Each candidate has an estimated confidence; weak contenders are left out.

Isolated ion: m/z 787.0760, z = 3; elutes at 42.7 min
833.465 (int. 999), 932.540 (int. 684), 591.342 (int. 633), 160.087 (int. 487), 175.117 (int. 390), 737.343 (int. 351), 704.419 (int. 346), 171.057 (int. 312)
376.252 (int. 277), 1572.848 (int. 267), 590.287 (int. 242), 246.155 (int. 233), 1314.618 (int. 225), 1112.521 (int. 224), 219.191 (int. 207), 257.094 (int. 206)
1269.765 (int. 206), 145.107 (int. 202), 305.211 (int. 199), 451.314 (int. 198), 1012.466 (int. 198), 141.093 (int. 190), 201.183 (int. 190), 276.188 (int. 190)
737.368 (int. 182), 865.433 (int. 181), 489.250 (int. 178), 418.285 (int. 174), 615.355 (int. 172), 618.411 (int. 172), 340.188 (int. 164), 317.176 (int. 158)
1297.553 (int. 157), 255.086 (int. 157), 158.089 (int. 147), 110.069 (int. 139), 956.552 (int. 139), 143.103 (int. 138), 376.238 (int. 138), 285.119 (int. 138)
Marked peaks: 175.117 -> y1, 246.155 -> y2, 489.250 -> y4, 590.287 -> y5, 737.368 -> y6, 865.433 -> y7, 1012.466 -> y8, 1314.618 -> y11, 376.252 -> b1, 591.342 -> b3, 704.419 -> b4, 833.465 -> b5, 932.540 -> b6, 305.211 -> cleaved tag
Assignment: (itraq8)-ATNIEVLSNTFQFTNEAR [99%]
Mods: an iTRAQ 8-plex tag on the N-terminus
Chemical formula: C96[13C]7H163N28[15N]O34
Mass error: -2.6 ppm
Intensity explained: 49%
From protein: Cold shock domain-containing protein E1 (Csde1, Q91W50)
Position in protein: 331-348
Organism: Mus musculus
Neutral mass: 2358.206 Da

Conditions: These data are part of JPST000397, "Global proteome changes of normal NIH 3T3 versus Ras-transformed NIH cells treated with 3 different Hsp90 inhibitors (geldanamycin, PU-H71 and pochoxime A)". Sample from Mus musculus. Sample conditions: material: cultured fibroblast cells; time: 24 h treatment; medium: DMEM with 10% fetal bovine serum; mixed in run: normal NIH-3T3 and Ras-transformed NIH-3T3 cells treated with vehicle (DMSO), geldanamycin, PU-H71 or pochoxime A. The proteins underwent trypsin digestion. The spectra were recorded on TripleTOF 5600.